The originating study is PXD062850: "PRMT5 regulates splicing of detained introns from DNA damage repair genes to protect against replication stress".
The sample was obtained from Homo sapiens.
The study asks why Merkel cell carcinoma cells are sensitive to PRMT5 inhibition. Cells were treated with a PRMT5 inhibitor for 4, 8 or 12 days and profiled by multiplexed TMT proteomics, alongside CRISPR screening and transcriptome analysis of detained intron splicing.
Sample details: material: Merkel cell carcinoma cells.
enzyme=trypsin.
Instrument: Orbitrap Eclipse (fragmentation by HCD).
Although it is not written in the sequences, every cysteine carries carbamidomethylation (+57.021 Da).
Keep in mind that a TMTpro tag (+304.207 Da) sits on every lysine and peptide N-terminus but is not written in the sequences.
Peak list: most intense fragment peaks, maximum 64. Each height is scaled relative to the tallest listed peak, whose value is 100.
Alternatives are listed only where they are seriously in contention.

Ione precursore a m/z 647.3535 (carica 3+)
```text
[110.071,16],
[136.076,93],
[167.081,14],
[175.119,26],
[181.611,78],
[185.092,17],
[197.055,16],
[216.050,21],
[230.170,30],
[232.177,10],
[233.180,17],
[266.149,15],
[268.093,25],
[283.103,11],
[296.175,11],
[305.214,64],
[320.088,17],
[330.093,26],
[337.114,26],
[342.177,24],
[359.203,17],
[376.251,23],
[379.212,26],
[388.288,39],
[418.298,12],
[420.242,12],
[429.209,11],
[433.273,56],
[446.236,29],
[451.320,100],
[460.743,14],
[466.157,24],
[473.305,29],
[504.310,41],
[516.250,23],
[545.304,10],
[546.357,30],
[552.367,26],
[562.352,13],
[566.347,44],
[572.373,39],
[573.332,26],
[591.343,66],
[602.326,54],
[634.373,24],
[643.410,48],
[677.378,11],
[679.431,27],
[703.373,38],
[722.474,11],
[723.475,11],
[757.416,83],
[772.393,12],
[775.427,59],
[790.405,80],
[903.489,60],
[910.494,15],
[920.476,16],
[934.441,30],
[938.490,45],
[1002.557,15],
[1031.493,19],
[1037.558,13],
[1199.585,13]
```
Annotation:
| m/z | ion |
|---|---|
| 175.119 | y(1) +R |
| 359.203 | y(3) +PS |
| 446.236 | y(4) +S |
| 545.304 | y(5) +V |
| 602.326 | y(6) +G |
| 703.373 | y(7) +T |
| 790.405 | y(8) +S |
| 903.489 | y(9) +I |
| 1002.557 | y(10) +V |
| 376.251 | b(1) +A |
| 504.310 | b(2) +Q |
| 591.343 | b(3) +S |
| 775.427 | b(5) +PS |
| 938.490 | b(6) +Y |
| 1037.558 | b(7) +V |
| 342.177 | y(3)-17 |
| 429.209 | y(4)-17 |
| 772.393 | y(8)-18 |
| 573.332 | b(3)-18 |
| 757.416 | b(5)-18 |
| 920.476 | b(6)-18 |
| 910.494 | a(6) |
| 167.081 | SP-18 internal |
| 185.092 | SP internal |
| 136.076 | Y immonium |
| 305.214 | intact tag |
Best hit: AQSPSYVISTGVSPSR (firm)
Modified residues: only the fixed ones
Calculated monoisotopic mass: 1939.0335 Da
Precursor error: +2.6 ppm
Share of listed intensity explained: 49%
Cleavages seen: 13 of 15
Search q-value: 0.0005
Source protein: Plakophilin-4 (PKP4, Q99569)
Location: 219-234
Protein's organism: Homo sapiens
Neutral mass: 1939.039 Da
Stretches of unproven order: P4-S5, P14-S15